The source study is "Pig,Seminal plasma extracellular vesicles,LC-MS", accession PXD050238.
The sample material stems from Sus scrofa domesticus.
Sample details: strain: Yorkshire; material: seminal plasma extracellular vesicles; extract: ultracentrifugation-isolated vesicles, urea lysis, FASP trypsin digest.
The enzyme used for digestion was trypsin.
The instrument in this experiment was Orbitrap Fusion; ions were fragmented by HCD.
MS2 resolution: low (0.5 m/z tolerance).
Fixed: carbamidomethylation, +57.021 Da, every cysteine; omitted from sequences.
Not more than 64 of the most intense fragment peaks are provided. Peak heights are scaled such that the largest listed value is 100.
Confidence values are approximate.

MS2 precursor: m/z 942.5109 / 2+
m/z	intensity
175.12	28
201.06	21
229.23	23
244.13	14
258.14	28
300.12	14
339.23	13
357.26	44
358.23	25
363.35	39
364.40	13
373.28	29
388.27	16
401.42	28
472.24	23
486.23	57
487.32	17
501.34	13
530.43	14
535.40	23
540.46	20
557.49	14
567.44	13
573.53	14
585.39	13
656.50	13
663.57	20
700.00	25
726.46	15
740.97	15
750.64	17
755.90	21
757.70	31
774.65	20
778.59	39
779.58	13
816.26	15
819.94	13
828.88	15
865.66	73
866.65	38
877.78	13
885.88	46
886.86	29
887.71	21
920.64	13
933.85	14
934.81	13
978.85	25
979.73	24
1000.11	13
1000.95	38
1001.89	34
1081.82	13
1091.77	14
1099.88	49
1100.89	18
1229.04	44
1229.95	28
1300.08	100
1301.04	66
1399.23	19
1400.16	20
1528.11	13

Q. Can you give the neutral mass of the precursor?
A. 1883.007 Da [(m/z − 1.00728) × 2].

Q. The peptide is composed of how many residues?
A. It contains 16 residues.

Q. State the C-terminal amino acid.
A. It is arginine (R).

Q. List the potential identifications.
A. {"LDQEVAEVDKNIELLR": "99%"}

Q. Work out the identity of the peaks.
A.
175.12	y1
401.42	y3
530.43	y4
757.70	y6
885.88	y7
1000.95	y8
1099.88	y9
1229.04	y10
1300.08	y11
1399.23	y12
1528.11	y13
828.88	y14 2+
229.23	b2
357.26	b3
486.23	b4
585.39	b5
656.50	b6
1081.82	y9-H2O
339.23	b3-H2O
567.44	b5-H2O
557.49	a5
933.85	p-H2O 2+
487.32	b4 isotope
886.86	y7 isotope
1100.89	y9 isotope
1229.95	y10 isotope
1301.04	y11 isotope
1400.16	y12 isotope

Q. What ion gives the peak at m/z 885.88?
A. At m/z 885.88: y7, corresponding to the last 7 residues (KNIELLR), charge 1+.

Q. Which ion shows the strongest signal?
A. The peak at m/z 1300.08 comes from y11, that is, the last 11 residues (AEVDKNIELLR), charge 1+.

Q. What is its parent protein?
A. Tumor susceptibility gene 101 protein (A0A8D1Y5F6), residues 309 to 324; the same sequence is also encoded elsewhere (other genes: 9).

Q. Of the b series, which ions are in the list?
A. b2, b3, b4, b5 and b6.